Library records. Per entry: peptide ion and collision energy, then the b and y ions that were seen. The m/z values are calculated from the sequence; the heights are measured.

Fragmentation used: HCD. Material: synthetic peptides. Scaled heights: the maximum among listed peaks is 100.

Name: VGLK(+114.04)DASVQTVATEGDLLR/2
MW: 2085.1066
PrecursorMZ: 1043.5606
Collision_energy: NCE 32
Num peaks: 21
175.119 21 y1+
288.203 5 y2+
401.287 41 y3+
512.319 26 b4+
573.336 30 y5+
627.346 21 b5+
698.383 19 b6+
702.378 10 y6+
785.415 14 b7+
803.426 35 y7+
874.463 81 y8+
884.484 19 b8+
908.974 6 y16++
973.531 38 y9+
1074.579 68 y10+
1202.638 100 y11+
1283.695 11 b12+
1301.706 62 y12+
1388.738 81 y13+
1459.775 61 y14+
1574.802 77 y15+

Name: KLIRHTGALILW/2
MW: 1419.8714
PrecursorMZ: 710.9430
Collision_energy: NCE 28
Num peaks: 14
205.097 15 y1+
318.181 24 y2+
431.265 1 y3+
439.272 14 b8++
495.814 80 b9++
511.371 1 b4+
552.356 100 b10++
608.898 64 b11++
648.430 2 b5+
749.478 2 b6+
877.537 3 b8+
990.621 10 b9+
1103.705 17 b10+
1216.789 4 b11+

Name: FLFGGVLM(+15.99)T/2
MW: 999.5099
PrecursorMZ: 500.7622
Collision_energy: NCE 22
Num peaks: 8
120.066 45 y1+
261.160 100 b2+
267.101 35 y2+
380.185 29 y3+
621.340 43 b6+
734.424 51 b7+
740.365 36 y7+
881.459 31 b8+

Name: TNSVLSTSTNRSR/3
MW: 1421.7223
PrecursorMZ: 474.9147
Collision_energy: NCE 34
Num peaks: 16
175.119 7 y1+
216.098 18 b2+
262.151 2 y2+
303.130 5 b3+
360.691 2 y6++
411.215 7 y7++
454.731 42 y8++
511.273 100 y9++
560.807 28 y10++
604.323 77 y11++
661.345 16 y12++
703.362 5 b7+
720.375 2 y6+
821.422 1 y7+
891.442 9 b9+
908.454 3 y8+

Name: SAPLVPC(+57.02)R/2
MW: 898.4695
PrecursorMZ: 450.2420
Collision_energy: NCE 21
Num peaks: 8
159.076 3 b2+
369.213 2 b4+
371.207 100 y6++
432.202 13 y3+
468.282 2 b5+
531.271 7 y4+
644.355 3 y5+
741.408 7 y6+

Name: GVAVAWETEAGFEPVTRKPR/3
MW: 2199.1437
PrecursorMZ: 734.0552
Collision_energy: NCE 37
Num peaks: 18
157.097 58 b2+
175.119 30 y1+
228.134 100 b3+
272.172 17 y2+
327.203 15 b4+
427.272 25 y7++
593.838 19 y10++
629.357 31 y11++
657.415 10 y5+
693.878 22 y12++
744.402 64 y13++
808.923 43 y14++
853.537 11 y7+
901.963 84 y15++
937.481 89 y16++
982.579 15 y8+
987.016 30 y17++
1022.534 31 y18++

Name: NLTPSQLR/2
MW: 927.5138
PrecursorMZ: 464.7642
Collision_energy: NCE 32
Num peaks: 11
175.119 5 y1+
228.134 21 b2+
288.203 2 y2+
300.677 14 y5++
329.182 8 b3+
351.201 2 y6++
416.262 2 y3+
426.235 2 b4+
503.294 8 y4+
600.346 100 y5+
701.394 47 y6+

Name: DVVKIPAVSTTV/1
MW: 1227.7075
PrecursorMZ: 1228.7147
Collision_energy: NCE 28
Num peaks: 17
215.103 8 b2+
314.171 21 b3+
407.214 1 y4+
442.266 22 b4+
506.282 2 y5+
555.350 86 b5+
652.403 5 b6+
674.372 100 y7+
723.440 8 b7+
787.456 17 y8+
822.508 27 b8+
909.540 6 b9+
915.551 9 y9+
1010.588 5 b10+
1014.619 3 y10+
1111.636 6 b11+
1113.688 2 y11+

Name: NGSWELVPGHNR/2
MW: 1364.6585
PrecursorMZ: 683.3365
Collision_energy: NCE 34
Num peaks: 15
172.072 8 b2+
175.119 4 y1+
259.104 6 b3+
289.162 2 y2+
426.221 1 y3+
445.183 1 b4+
483.242 4 y4+
574.226 4 b5+
580.295 100 y5+
679.363 22 y6+
687.310 2 b6+
792.448 23 y7+
921.490 19 y8+
1107.569 9 y9+
1194.601 2 y10+

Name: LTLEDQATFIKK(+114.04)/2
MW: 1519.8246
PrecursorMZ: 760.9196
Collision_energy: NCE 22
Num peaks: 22
215.139 23 b2+
261.156 52 y1+
389.251 91 y2+
457.266 17 b4+
502.335 26 y3+
572.293 24 b5+
597.312 13 y9++
649.403 40 y4+
653.854 100 y10++
700.351 17 b6+
704.378 55 y11++
750.451 62 y5+
771.388 25 b7+
821.488 64 y6+
872.436 9 b8+
949.547 32 y7+
1019.504 13 b9+
1064.573 65 y8+
1132.589 22 b10+
1193.616 49 y9+
1260.683 12 b11+
1306.700 24 y10+

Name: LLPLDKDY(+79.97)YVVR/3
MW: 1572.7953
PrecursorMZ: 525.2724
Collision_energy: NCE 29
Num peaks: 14
175.119 4 y1+
227.175 11 b2+
274.187 3 y2+
373.256 3 y3+
511.739 5 y7++
536.319 3 y4+
569.252 19 y8++
625.794 20 y9++
674.321 100 y10++
779.349 5 y5+
894.376 7 y6+
1022.471 4 y7+
1137.498 6 y8+
1250.582 1 y9+